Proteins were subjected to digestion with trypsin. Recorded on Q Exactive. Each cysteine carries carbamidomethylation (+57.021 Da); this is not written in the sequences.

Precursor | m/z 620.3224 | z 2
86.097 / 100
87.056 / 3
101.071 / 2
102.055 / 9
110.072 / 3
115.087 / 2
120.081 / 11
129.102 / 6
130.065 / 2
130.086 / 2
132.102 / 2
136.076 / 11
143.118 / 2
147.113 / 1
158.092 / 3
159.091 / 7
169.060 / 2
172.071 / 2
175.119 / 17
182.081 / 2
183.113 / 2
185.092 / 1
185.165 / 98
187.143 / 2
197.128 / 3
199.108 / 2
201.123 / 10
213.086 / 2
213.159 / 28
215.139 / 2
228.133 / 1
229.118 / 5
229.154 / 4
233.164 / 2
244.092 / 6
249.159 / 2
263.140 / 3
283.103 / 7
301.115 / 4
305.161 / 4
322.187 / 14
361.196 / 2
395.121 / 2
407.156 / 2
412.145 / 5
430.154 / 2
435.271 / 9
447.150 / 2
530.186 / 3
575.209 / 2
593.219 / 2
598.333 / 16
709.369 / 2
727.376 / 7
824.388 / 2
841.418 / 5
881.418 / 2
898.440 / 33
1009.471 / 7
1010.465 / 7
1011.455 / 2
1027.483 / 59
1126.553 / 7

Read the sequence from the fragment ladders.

The precursor sits at m/z 620.3224 with charge 2+, so the neutral mass is 1238.630 Da.

In the y series, reading runs from the C-terminus and begins at water plus a proton (19.018):
y1 175.119: +156.101 = R
y2 322.187: +147.068 = F
y3 435.271: +113.084 = L/I
y4 598.333: +163.062 = Y
y5 727.376: +129.043 = E
y6 841.418: +114.042 = N
y7 898.440: +57.022 = G
y8 1027.483: +129.043 = E
y9 1126.553: +99.070 = V
From the last y ion to the intact peptide (MH+): 113.08 = L/I

Matched peptide: LVEGNEYIFR. Calculated mass: 1238.630 Da. Note that the steps do not separate L from I.

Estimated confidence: 99%
Ions assigned: 86.097 (L/I immonium); 87.056 (N immonium); 102.055 (E immonium); 120.081 (F immonium); 136.076 (Y immonium); 158.092 (y1-17); 172.071 (internal-GN); 175.119 (y1); 185.165 (a2); 201.123 (internal-VE-28); 213.159 (b2); 229.118 (internal-VE); 244.092 (internal-NE); 283.103 (internal-EGN-18); 301.115 (internal-EGN); 305.161 (y2-17); 322.187 (y2); 407.156 (internal-NEY); 430.154 (internal-EGNE); 435.271 (y3); 598.333 (y4); 709.369 (y5-18); 727.376 (y5); 824.388 (y6-17); 841.418 (y6); 881.418 (y7-17); 898.440 (y7); 1009.471 (y8-18); 1010.465 (y8-17); 1027.483 (y8); 1126.553 (y9)